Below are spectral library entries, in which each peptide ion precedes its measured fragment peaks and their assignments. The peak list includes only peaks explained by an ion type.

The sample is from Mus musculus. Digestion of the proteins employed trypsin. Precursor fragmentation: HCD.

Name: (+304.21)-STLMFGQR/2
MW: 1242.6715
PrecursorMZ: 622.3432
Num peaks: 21
120.081 35 F immonium
158.092 20 y1-NH3
175.119 77 y1
286.151 11 y2-NH3
305.214 11 intact tag
343.172 19 y3-NH3
360.198 10 y3
392.247 16 b1
490.241 20 y4-NH3
493.294 18 b2
507.265 13 y4
606.379 53 b3
613.338 32 p-H2O++
638.305 11 y5
737.419 100 b4
751.391 9 y6
852.439 26 y7
856.492 8 a5
884.488 43 b5
941.508 26 b6
1069.566 24 b7
How sure: 99%

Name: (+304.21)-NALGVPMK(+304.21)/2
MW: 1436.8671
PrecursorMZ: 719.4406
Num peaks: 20
305.214 7 intact tag
391.262 2 a1
419.257 17 b1
451.320 18 y1
462.301 5 a2
490.295 19 b2
575.384 4 a3
582.360 3 y2
603.379 21 b3
660.400 33 b4
679.414 100 y3
731.474 14 a5
742.442 2 b5-NH3
759.469 59 b5
760.472 63 y4-H2O
778.482 5 y4
835.503 14 y5
948.586 4 y6
987.561 3 b7
1019.625 2 y7
How sure: 99%